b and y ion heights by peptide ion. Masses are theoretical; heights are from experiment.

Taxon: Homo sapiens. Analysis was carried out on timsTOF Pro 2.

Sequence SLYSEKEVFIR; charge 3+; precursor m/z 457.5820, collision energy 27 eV
201.123 : 36 b2
288.203 : 28 y2
396.242 : 53 y6^2+
435.271 : 51 y3
460.764 : 71 y7^2+
504.280 : 53 y8^2+
534.340 : 100 y4
585.811 : 54 y9^2+
642.353 : 11 y10^2+
663.382 : 81 y5
791.477 : 58 y6
920.520 : 11 y7
1007.552 : 26 y8

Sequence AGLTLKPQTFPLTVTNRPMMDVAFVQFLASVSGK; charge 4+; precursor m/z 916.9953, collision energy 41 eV
291.166 : 70 y3
343.198 : 32 b4
390.235 : 73 y4
455.771 : 100 b9^2+
456.282 : 44 b5
477.267 : 33 y5
518.295 : 64 y10^2+
529.306 : 47 b10^2+
548.304 : 95 y6
577.832 : 50 b11^2+
584.377 : 64 b6
634.374 : 32 b12^2+
661.388 : 94 y7
684.898 : 62 b13^2+
734.396 : 35 y14^2+
808.456 : 68 y8
809.488 : 53 b8
865.436 : 91 y16^2+
910.536 : 15 b9
913.963 : 86 y17^2+
920.028 : 38 b17^2+
936.515 : 44 y9
1034.075 : 67 b19^2+
1035.583 : 74 y10
1049.035 : 64 y19^2+
1057.604 : 67 b10
1099.558 : 42 y20^2+
1099.595 : 45 b20^2+
1149.093 : 65 y21^2+
1157.108 : 52 b21^2+
1182.652 : 86 y11
1199.616 : 18 y22^2+
1206.643 : 77 b22^2+
1242.161 : 35 b23^2+
1253.689 : 36 y12
1256.159 : 70 y23^2+
1267.741 : 33 b12
1304.685 : 73 y24^2+
1315.695 : 17 b24^2+
1365.229 : 17 b25^2+
1429.259 : 17 b26^2+
1502.793 : 42 b27^2+

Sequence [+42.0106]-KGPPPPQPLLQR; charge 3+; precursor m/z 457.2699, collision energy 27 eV
313.703 : 55 y5^2+
416.262 : 74 y3
529.346 : 44 y4
534.316 : 46 b10^2+
626.398 : 100 y5

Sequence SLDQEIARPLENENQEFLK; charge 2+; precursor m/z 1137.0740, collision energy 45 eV
260.197 : 100 y2
573.251 : 52 b5
686.336 : 12 b6
913.474 : 40 b8
1252.653 : 33 b11